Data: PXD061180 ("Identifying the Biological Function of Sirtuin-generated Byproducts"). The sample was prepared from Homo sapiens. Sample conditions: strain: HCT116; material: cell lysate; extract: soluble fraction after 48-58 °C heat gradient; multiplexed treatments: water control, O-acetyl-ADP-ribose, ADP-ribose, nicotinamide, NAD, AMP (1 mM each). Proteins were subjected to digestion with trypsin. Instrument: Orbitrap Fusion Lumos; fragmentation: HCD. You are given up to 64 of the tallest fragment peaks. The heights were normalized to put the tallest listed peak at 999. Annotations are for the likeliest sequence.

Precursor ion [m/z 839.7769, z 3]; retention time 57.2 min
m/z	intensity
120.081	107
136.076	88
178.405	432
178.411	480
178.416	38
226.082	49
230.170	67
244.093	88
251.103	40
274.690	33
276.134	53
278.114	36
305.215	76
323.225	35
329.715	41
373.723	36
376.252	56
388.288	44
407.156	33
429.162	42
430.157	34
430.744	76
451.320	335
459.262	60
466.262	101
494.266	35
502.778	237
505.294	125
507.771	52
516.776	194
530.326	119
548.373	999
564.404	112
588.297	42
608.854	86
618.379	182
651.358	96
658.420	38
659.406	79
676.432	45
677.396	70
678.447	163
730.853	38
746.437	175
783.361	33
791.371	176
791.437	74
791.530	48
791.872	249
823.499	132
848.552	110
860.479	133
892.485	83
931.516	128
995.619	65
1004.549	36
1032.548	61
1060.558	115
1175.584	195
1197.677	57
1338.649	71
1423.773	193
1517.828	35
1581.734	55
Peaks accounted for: 120.081 is imm. F, 136.076 is imm. Y, 226.082 is NE-H2O internal, 244.093 is NE internal, 274.690 is y2^2+, 276.134 is FQ internal, 278.114 is YN internal, 305.215 is tag ion, 376.252 is b1, 407.156 is YNE internal, 430.157 is NAED internal, 451.320 is y1, 505.294 is b2, 548.373 is y2, 618.379 is b3, 658.420 is y3-H2O, 659.406 is y3-NH3, 676.432 is y3, 746.437 is b4, 823.499 is y4, 860.479 is b5, 931.516 is b6, 1060.558 is b7, 1175.584 is b8, 1338.649 is b9, 1581.734 is b11
Putative IDs:
- [TMTpro]-AEIQNAEDYNEIFQPK[TMTpro] | almost certain
Modified residues: a TMTpro tag on the N-terminus and a TMTpro tag on K16
Calculated monoisotopic mass: 2516.3044 Da
Explained intensity: 47%
Backbone bonds with an ion: 14 of 15
From protein: Katanin p80 WD40 repeat-containing subunit B1 (KATNB1, Q9BVA0)
Position in protein: 374-389
Species: Homo sapiens
Neutral mass: 2516.309 Da